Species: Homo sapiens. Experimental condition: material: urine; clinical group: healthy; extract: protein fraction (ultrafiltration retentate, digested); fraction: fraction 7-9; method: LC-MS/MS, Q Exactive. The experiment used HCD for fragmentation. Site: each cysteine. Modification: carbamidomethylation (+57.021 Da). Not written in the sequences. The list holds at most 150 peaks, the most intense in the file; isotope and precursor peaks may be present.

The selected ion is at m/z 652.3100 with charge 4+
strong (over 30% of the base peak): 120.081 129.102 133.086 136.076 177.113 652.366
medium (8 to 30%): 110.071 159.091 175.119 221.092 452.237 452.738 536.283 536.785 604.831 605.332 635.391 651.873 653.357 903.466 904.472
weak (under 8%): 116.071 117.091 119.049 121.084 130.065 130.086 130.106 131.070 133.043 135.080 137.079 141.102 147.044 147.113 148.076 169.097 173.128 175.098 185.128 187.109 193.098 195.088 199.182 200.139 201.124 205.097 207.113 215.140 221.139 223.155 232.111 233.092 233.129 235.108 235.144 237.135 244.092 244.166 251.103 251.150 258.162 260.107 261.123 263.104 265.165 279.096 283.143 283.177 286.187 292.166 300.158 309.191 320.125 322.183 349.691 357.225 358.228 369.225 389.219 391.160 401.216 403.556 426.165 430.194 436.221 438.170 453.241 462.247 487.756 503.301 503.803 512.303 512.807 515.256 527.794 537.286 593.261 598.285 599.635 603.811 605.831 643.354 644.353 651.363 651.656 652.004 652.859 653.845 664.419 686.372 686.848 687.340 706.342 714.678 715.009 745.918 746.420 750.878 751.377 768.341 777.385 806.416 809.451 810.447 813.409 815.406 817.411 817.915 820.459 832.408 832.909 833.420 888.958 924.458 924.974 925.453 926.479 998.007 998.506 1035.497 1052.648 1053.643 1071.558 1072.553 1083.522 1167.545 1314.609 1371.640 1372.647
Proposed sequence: YGFDQ[Deamidated]FALYKEGDPAPYKNPER
Confidence: 0.85
Runners-up: YGFDQFALYKEGDPAPYKNPER selected as M+1 - 0.10
The extra dalton could be deamidation or an isotope peak.
Molecular formula: C121H168N28O37; Precursor error: -0.6 ppm; Intensity explained: 36%; Bonds covered: 14 of 21; Protein: Platelet glycoprotein VI (GP6, Q9HCN6); Location: 138-159; Species: Homo sapiens
Fragment assignments for the leading candidate: 120.081 = immonium F, 121.084 = immonium F isotope, 136.076 = immonium Y, 137.079 = immonium Y isotope, 175.119 = y1, 193.098 = a2, 221.092 = b2, 320.125 = internal GFD, 322.183 = y5(2+), 389.219 = internal PYK, 401.216 = y3, 430.194 = internal KEGD, 452.237 = y7(2+), 452.738 = y7(2+) isotope, 453.241 = y7(2+) 2nd isotope, 487.756 = y8(2+), 515.256 = y4, 536.283 = y9(2+), 536.785 = y9(2+) isotope, 537.286 = y9(2+) 2nd isotope, 643.354 = y5, 644.353 = y5 isotope, 750.878 = y13(2+), 751.377 = y13(2+) isotope, 768.341 = b13(2+), 806.416 = y6, 832.408 = y14(2+), 832.909 = y14(2+) isotope, 888.958 = y15(2+), 903.466 = y7, 904.472 = y7 isotope, 998.007 = y17(2+), 998.506 = y17(2+) isotope, 1071.558 = y9, 1072.553 = y9 isotope, 1372.647 = y12